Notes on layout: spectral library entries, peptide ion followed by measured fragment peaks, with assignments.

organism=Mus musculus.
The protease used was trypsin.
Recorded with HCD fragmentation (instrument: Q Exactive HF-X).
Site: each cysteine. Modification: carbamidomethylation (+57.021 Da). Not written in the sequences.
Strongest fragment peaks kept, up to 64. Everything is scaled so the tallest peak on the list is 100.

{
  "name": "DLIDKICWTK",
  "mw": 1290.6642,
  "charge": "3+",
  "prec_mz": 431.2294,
  "productMz": [201.1235, 129.1025, 532.2842, 475.7423, 707.3549, 594.2707, 229.1180, 418.2282, 183.1129, 950.4763, 147.1130, 589.3101, 835.4505, 226.1191, 141.1024, 215.8351, 120.0810, 136.0757, 590.3253, 474.2856, 244.1300, 248.1614, 130.0864, 434.2393, 199.1806, 156.1023, 303.9493, 466.7371, 130.0652, 467.2315, 175.1194, 523.2773, 296.1974, 470.2986, 357.2122, 409.7189, 215.8609, 159.0915, 274.1213, 545.3048, 755.4351, 288.2027, 171.1494, 209.0927, 427.2643, 184.0968, 562.3381, 339.2015, 702.3938, 532.1956, 177.1024, 110.0717, 658.3814, 303.9070, 396.2150, 618.3566, 229.0937, 319.1201, 347.1146, 228.1351, 138.0910, 517.2431, 216.1133, 577.2599],
  "rel_int": [100, 28, 26, 24, 18, 17, 16, 14, 11, 11, 9, 9, 8, 7, 6, 6, 6, 6, 6, 5, 5, 5, 5, 5, 4, 4, 4, 4, 3, 3, 3, 3, 3, 3, 3, 3, 3, 3, 3, 2, 2, 2, 2, 2, 2, 2, 2, 2, 2, 2, 2, 2, 2, 2, 2, 2, 2, 2, 2, 2, 2, 1, 1, 1],
  "ion": ["a2", "y1-H2O", "y8++", "y7++", "y5", "y4", "b2", "y6++", "", "y7", "y1", "", "y6", "", "", "", "", "", "", "", "int DK", "y2", "y1-NH3", "y3", "", "", "", "y7-H2O++", "", "y7-NH3++", "", "y8-H2O++", "", "int LIDK", "int IDK", "y6-NH3++", "", "W immonium", "int IC", "", "", "", "", "", "", "", "", "", "", "", "", "", "", "", "", "", "", "int CW-CO", "int CW", "", "", "int DKIC", "", ""]
}
Posterior probability: 99%

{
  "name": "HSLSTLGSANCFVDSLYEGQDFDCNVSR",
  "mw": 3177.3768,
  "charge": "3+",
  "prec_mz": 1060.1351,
  "productMz": [1197.4957, 1174.5934, 1012.4091, 262.1513, 1489.6154, 1173.5947, 897.3887, 1326.5393, 635.2930, 750.3196, 216.0453, 120.0812, 138.0550, 314.1718, 639.3503, 564.7606, 136.0758, 204.0861, 1417.7751, 932.5012, 1128.5110, 898.3812, 1360.6974, 293.1133, 360.1953, 1199.4849, 519.2546, 427.2549, 1276.5903, 185.1283, 117.8469, 779.8517, 1046.5333, 1491.5929, 303.9175, 1045.5488, 854.4334, 1275.5773, 175.1193, 968.4695, 783.4143, 470.3333, 261.1263, 475.2614, 1359.6753, 1051.5348, 1272.6489, 1375.6484, 1146.6265, 947.4813, 1043.5110, 592.7872, 1418.7328, 1374.6473, 696.3622, 1140.4716, 946.4697, 679.3254, 590.2465, 233.1318, 784.4002, 836.4083, 931.4746, 687.8251],
  "rel_int": [100, 59, 54, 54, 46, 46, 43, 42, 40, 39, 37, 35, 32, 32, 31, 30, 30, 29, 28, 25, 23, 23, 23, 22, 22, 22, 21, 20, 20, 20, 20, 20, 19, 19, 19, 18, 18, 18, 18, 18, 17, 17, 17, 17, 17, 17, 17, 17, 17, 17, 17, 17, 16, 16, 15, 15, 15, 15, 15, 15, 15, 15, 15, 15],
  "ion": ["y10", "", "y8", "y2", "y12", "", "y7", "y11", "y5", "y6", "", "F immonium", "", "", "b6", "b11++", "Y immonium", "", "", "", "b11", "", "", "int YE", "", "", "", "", "b12 iso1", "", "", "b15-H2O++", "", "", "", "", "b9", "b12", "y1", "b10", "", "", "", "y4", "", "", "", "b13 iso1", "", "", "", "", "", "b13", "b7", "y9", "", "", "y10-H2O++", "", "", "", "", "b13++"]
}
Posterior probability: 99%